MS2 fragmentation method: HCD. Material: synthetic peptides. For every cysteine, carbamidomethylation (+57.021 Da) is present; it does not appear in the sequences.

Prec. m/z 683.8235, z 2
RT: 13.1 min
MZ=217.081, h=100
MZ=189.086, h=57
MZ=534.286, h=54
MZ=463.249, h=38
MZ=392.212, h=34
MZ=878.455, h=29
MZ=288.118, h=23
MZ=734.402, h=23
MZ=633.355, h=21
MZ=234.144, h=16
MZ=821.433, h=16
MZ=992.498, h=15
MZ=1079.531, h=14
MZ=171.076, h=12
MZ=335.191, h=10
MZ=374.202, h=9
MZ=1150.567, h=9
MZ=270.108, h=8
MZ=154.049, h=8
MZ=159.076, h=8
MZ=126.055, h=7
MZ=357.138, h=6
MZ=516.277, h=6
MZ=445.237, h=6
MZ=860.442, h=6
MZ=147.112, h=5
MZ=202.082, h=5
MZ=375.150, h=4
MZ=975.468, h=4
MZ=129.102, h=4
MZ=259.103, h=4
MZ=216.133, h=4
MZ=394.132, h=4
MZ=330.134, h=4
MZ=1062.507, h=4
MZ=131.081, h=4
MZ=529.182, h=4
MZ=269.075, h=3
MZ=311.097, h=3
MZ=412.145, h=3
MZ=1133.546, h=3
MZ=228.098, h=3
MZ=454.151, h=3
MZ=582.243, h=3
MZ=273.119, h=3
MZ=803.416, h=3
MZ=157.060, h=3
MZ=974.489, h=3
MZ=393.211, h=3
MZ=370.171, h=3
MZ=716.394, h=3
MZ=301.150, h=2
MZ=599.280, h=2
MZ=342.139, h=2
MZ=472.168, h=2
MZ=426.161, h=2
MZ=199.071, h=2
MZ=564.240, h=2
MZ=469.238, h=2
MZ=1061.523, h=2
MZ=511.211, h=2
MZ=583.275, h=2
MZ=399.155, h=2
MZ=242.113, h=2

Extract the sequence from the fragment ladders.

The precursor at m/z 683.8235 with charge 2+ has a neutral mass of 1365.632 Da.

y series, read from the C-terminus, beginning at water plus a proton (19.018):
y1 147.112: +128.094 = K
y2 234.144: +87.032 = S
y3 335.191: +101.047 = T
y4 392.212: +57.021 = G
y5 463.249: +71.037 = A
y6 534.286: +71.037 = A
y7 633.355: +99.069 = V
y8 734.402: +101.047 = T
y9 821.433: +87.031 = S
y10 878.455: +57.022 = G
y11 992.498: +114.043 = N
y12 1079.531: +87.033 = S
y13 1150.567: +71.036 = A
Last y -> MH+ (whole peptide): 216.07 = a gap consistent with D + T, or E + S

With a proton (1.007) as the starting point, the b ladder from the N-terminus reads:
b2 217.081: +216.074 = a gap consistent with D + T, or E + S
b3 288.118: +71.037 = A
b4 375.150: +87.032 = S

Sequence with mass gaps: [216.074]ASNGSTVAAGTSK.

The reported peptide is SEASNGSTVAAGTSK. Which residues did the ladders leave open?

SE weighs 216.075, for the gap of 216.074.
The peptide's calculated mass is 1365.637 Da.

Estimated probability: 0.99
Matched peaks: y1-H2O+ (129.102); AS-CO internal (131.081); y1+ (147.112); AS internal (159.076); a2+ (189.086); b2-H2O+ (199.071); SN internal (202.082); y2-H2O+ (216.133); b2+ (217.081); y2+ (234.144); SNG internal (259.103); b3-H2O+ (270.108); ASN internal (273.119); b3+ (288.118); AAGT internal (301.150); y3+ (335.191); b4-H2O+ (357.138); y4-H2O+ (374.202); b4+ (375.150); y4+ (392.212); y5-H2O+ (445.237); y5+ (463.249); b5-NH3+ (472.168); y6-H2O+ (516.277); b6-NH3+ (529.182); y6+ (534.286); y7+ (633.355); y8-H2O+ (716.394); y8+ (734.402); y9-H2O+ (803.416); y9+ (821.433); y10-H2O+ (860.442); y10+ (878.455); y11-H2O+ (974.489); y11-NH3+ (975.468); y11+ (992.498); y12-H2O+ (1061.523); y12-NH3+ (1062.507); y12+ (1079.531); y13-NH3+ (1133.546); y13+ (1150.567)